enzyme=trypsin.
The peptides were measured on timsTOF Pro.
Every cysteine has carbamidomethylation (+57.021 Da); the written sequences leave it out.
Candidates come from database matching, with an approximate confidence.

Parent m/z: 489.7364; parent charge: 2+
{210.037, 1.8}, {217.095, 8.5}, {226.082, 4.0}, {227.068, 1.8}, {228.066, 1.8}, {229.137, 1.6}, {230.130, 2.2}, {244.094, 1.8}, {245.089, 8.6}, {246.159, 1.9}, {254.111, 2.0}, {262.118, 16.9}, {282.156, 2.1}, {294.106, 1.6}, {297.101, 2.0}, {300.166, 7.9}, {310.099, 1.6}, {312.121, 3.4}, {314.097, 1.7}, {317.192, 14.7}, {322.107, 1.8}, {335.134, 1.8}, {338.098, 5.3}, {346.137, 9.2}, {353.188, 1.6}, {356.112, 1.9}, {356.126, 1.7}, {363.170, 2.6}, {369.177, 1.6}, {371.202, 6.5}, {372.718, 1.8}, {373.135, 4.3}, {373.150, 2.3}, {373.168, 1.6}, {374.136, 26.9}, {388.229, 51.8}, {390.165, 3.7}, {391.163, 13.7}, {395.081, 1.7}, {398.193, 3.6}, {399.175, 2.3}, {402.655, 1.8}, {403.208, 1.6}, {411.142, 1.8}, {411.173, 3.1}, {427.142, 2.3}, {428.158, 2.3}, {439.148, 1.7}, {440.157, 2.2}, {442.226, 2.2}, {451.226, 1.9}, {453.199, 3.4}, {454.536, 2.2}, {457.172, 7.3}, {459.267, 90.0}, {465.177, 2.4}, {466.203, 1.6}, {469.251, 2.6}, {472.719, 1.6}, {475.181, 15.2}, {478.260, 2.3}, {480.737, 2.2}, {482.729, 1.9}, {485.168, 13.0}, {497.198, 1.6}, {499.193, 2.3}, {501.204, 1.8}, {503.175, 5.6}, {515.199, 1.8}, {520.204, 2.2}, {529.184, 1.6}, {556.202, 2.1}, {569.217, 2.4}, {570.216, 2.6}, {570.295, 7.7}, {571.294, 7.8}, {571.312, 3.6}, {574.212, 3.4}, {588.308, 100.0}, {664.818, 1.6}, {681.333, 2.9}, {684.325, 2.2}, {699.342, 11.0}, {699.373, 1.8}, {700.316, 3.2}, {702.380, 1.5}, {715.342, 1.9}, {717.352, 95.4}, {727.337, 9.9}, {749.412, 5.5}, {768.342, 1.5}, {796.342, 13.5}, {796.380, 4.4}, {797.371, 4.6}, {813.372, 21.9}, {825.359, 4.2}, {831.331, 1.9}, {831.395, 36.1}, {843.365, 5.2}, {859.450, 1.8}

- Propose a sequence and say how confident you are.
  FNEEAAAAR
Estimated confidence: 99%

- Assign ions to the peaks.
  226.082 → internal NE-H2O
244.094 → internal NE
245.089 → b2-NH3
246.159 → y2
262.118 → b2
300.166 → y3-NH3
317.192 → y3
363.170 → a3
371.202 → y4-NH3
373.135 → internal NEE
373.150 → b3-H2O
374.136 → b3-NH3
388.229 → y4
391.163 → b3
459.267 → y5
480.737 → precursor-H2O++
503.175 → b4-NH3
520.204 → b4
570.295 → y6-H2O
574.212 → b5-NH3
588.308 → y6
699.342 → y7-H2O
700.316 → y7-NH3
717.352 → y7
813.372 → y8-H2O
831.395 → y8

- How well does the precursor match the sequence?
  theoretical_mz=489.7356; error=+1.6 ppm.

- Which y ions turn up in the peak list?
  y2, y3, y4, y5, y6, y7 and y8.

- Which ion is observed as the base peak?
  m/z 588.308, ion y6, the last 6 residues (EAAAAR), charge 1+.